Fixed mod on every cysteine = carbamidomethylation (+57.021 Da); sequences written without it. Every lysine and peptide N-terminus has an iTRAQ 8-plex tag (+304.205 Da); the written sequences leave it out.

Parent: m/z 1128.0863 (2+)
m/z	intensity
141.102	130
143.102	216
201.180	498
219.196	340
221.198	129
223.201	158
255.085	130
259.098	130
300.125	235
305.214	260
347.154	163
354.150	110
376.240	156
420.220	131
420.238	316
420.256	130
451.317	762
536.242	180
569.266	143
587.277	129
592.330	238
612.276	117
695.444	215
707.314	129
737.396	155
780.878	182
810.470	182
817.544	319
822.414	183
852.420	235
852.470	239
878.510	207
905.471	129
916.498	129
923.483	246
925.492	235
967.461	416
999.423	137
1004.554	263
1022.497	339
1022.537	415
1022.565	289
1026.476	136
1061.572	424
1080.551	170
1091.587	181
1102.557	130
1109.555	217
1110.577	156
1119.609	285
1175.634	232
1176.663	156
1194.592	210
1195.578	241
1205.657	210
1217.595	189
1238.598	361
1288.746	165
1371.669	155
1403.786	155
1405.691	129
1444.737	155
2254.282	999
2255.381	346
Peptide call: DFGLDDIHIDDMIK (confident)
Mods: only the fixed ones
Elemental formula: C86[13C]14H159N23[15N]2O31S
Mass error: -8.2 ppm
Backbone bonds with an ion: 9 of 13
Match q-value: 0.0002
Protein: non-specific serine/threonine protein kinase (Ahy_A03g012312, A0A445DT14)
Location: 432-445
Order taken from the database: F2-L4, M12-I13
Marked peaks:
| m/z | ion |
|---|---|
| 305.214 | intact tag |
| 420.238 | b1 |
| 451.317 | y1 |
| 695.444 | y3 |
| 737.396 | b4 |
| 780.878 | b11(2+) |
| 810.470 | y4 |
| 925.492 | y5 |
| 967.461 | b6 |
| 1080.551 | b7 |
| 1175.634 | y7 |
| 1217.595 | b8 |

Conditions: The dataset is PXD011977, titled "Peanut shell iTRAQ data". The sample material stems from Arachis hypogaea. Sample conditions: run type: fraction series; material: shell; extract: high-pH reversed-phase peptide fraction; itraq channels: mixed treatment conditions. Proteolytic enzyme: trypsin. Data were collected on TripleTOF 5600.